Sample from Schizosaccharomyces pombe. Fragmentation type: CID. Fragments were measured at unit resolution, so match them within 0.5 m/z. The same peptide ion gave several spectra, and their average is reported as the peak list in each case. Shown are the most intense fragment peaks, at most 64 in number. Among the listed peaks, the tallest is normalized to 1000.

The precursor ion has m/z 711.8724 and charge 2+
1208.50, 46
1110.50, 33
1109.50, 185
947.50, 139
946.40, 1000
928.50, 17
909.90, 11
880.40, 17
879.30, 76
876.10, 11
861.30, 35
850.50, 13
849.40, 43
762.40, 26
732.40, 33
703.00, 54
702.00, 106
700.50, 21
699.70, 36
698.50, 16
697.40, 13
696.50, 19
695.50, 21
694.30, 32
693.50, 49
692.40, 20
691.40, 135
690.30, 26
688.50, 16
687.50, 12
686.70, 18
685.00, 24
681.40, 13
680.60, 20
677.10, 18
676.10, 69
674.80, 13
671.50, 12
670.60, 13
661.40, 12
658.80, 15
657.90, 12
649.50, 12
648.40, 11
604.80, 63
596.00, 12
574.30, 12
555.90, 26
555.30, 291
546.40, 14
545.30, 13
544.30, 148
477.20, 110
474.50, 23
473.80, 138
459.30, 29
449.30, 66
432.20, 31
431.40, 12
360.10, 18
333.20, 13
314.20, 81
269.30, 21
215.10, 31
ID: TLVYPSAFPQGSR
Estimated probability: 0.99
Calculated mass: 1421.7303 Da | Explained intensity: 75% | From protein: Protein bem46 (bem46, P54069) | Protein positions: 37-49 | Order taken from the database: T1-L2, P9-R13
Fragment ions:
  544.30 y5
  691.40 y6
  762.40 y7
  849.40 y8
  946.40 y9
  473.80 y9++
  1109.50 y10
  555.30 y10++
  1208.50 y11
  604.80 y11++
  215.10 b2
  314.20 b3
  477.20 b4
  732.40 b7
  879.30 b8
  459.30 b4-H2O
  861.30 b8-H2O
  449.30 a4
  545.30 y5 iso1
  692.40 y6 iso1
  850.50 y8 iso1
  880.40 b8 iso1
  947.50 y9 iso1
  1110.50 y10 iso1